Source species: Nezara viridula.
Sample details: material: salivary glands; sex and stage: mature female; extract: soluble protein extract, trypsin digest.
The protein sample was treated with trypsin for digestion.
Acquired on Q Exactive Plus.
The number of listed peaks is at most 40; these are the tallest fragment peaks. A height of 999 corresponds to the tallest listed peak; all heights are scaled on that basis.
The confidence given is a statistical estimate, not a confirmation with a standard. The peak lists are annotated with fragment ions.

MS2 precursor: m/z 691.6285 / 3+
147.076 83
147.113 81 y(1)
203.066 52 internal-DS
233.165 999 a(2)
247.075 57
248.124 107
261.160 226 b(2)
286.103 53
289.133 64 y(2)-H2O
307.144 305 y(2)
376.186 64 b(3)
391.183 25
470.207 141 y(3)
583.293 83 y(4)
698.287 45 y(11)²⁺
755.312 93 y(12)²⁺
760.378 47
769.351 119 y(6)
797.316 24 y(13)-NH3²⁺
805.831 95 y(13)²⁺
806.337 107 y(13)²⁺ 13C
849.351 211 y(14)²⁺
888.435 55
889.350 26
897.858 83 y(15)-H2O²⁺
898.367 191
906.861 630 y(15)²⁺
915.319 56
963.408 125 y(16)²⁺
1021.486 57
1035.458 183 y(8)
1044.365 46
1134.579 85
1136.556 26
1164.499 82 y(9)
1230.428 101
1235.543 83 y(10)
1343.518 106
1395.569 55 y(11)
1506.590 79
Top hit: FLDSTNC[+57.0215]AEHEGELYC[+57.0215]K (prob. 0.99)
Calculated monoisotopic mass: 2071.8615 Da; Precursor mass error: +1.0 ppm; Matched intensity: 77%; Cleavages seen: 14 of 16; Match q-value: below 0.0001; Protein: LIM zinc-binding domain-containing protein (NEZAVI_LOCUS4570, A0A9P0H485); Position in protein: 44-60; Protein's organism: Nezara viridula; Observed mass: 2071.864 Da; Residues the ladder does not order: H10-E11, G12-E13